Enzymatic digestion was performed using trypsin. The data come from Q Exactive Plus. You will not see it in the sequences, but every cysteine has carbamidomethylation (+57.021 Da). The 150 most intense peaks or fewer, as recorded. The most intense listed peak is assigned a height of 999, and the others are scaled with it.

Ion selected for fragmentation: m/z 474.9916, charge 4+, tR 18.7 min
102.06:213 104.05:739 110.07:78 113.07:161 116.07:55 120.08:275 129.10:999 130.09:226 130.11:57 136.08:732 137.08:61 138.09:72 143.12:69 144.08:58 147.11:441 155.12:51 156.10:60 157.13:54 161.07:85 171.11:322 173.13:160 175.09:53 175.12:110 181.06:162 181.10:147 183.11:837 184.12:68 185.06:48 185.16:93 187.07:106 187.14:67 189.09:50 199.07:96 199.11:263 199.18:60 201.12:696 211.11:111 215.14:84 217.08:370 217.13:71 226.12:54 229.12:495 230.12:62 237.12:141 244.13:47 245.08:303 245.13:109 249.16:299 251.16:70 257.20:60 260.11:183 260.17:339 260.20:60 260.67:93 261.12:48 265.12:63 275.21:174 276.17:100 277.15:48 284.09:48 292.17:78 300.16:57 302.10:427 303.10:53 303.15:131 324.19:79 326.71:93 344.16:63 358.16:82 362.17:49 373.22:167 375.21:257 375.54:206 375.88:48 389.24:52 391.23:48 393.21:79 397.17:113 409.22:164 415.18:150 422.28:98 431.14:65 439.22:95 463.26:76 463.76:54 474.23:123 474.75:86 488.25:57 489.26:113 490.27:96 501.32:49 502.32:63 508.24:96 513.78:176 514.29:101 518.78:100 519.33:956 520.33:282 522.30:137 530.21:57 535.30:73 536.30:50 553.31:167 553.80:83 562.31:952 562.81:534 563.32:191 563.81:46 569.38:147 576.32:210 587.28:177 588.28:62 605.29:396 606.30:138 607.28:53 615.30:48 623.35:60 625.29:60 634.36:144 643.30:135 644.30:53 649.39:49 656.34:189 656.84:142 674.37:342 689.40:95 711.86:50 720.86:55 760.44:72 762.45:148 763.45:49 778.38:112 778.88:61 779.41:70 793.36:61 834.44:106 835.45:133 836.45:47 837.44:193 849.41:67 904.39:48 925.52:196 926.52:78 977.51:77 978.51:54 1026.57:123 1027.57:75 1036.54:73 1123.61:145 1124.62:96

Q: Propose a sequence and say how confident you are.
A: EVLDEGMPTYKDPFKK
P(correct): 99%

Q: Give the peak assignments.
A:
mz,ion
102.06,a1
104.05,imm M
120.08,imm F
129.10,y1-H2O
130.09,y1-NH3
130.11,y1-H2O 13C
136.08,imm Y
137.08,imm Y 13C
147.11,y1
171.11,internal PT-CO
181.10,internal PT-H2O
187.07,internal EG
199.11,internal PT
201.12,a2
211.11,b2-H2O
217.08,internal DE-CO
217.13,internal PF-CO
229.12,b2
230.12,b2 13C
237.12,internal TY-CO
244.13,internal KD
245.08,internal DE
245.13,internal PF
257.20,y2-H2O
260.17,y4++
260.67,y4++ 13C
265.12,internal TY
275.21,y2
276.17,internal FK
284.09,internal DEG-H2O
292.17,internal YK
302.10,internal DEG
303.10,internal DEG 13C
324.19,b3-H2O
344.16,internal PTY-H2O
358.16,internal LDE
362.17,internal PTY
373.22,internal PFK
375.21,y9+++
375.54,y9+++ 13C
375.88,y9+++ 13C2
393.21,internal TYK
415.18,internal LDEG
422.28,y3
439.22,b4-H2O
463.26,y7++
463.76,y7++ 13C
501.32,y4-H2O
508.24,internal TYKD
513.78,y8++
519.33,y4
520.33,y4 13C
553.31,y9-H2O++
553.80,y9-H2O++ 13C
562.31,y9++
562.81,y9++ 13C
563.32,y9++ 13C2
605.29,internal PTYKD
606.30,internal PTYKD 13C
615.30,a6
625.29,b6-H2O
634.36,y5
643.30,b6
644.30,b6 13C
656.34,y11++
656.84,y11++ 13C
711.86,y12-H2O++
720.86,y12++
762.45,y6
763.45,y6 13C
778.38,y13++
778.88,y13++ 13C
925.52,y7
926.52,y7 13C
1026.57,y8
1027.57,y8 13C
1123.61,y9
1124.62,y9 13C

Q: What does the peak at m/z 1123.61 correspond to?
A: m/z 1123.61 is labelled y9, which refers to the last 9 residues (PTYKDPFKK), charge 1+.

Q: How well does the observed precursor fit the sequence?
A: With a calculated m/z of 474.9908, the error comes to +1.8 ppm.

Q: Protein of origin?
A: HSP40, subfamily A (PF3D7_1437900, Q8IL88), residues 316 to 331.